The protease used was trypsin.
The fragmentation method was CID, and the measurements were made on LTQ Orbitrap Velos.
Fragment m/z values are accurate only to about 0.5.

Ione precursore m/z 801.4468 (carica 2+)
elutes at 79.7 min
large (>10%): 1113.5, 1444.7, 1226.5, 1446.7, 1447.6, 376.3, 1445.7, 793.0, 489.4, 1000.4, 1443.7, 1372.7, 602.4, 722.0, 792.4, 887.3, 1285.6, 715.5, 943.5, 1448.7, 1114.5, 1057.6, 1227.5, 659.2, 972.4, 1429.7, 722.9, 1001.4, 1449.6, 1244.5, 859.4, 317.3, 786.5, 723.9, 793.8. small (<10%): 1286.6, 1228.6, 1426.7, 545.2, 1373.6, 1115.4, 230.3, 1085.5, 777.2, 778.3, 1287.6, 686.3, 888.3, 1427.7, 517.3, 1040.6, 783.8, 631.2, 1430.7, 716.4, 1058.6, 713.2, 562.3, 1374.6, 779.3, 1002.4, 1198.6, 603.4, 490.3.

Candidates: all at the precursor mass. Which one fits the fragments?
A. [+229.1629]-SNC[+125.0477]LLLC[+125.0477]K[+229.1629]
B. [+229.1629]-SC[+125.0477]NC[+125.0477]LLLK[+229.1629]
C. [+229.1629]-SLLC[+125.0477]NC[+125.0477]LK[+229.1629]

Answer B: [+229.1629]-SC[+125.0477]NC[+125.0477]LLLK[+229.1629]. Number of matched b and y ions: 6 for A, 14 for B and 6 for C.

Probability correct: 99%
Peak annotations:
ion	m/z
b1	317.3
y1	376.3
y2	489.4
y2 M+1	490.3
a2	517.3
b2	545.2
y3	602.4
y3 M+1	603.4
a3	631.2
b3	659.2
y4	715.5
y4 M+1	716.4
parent-18^2	792.4
a4	859.4
b4	887.3
b4 M+1	888.3
y5	943.5
a5	972.4
b5	1000.4
b5 M+1	1001.4
y6-17	1040.6
y6	1057.6
y6 M+1	1058.6
a6	1085.5
b6	1113.5
b6 M+1	1114.5
a7	1198.6
b7	1226.5
b7 M+1	1227.5
y7	1285.6
y7 M+1	1286.6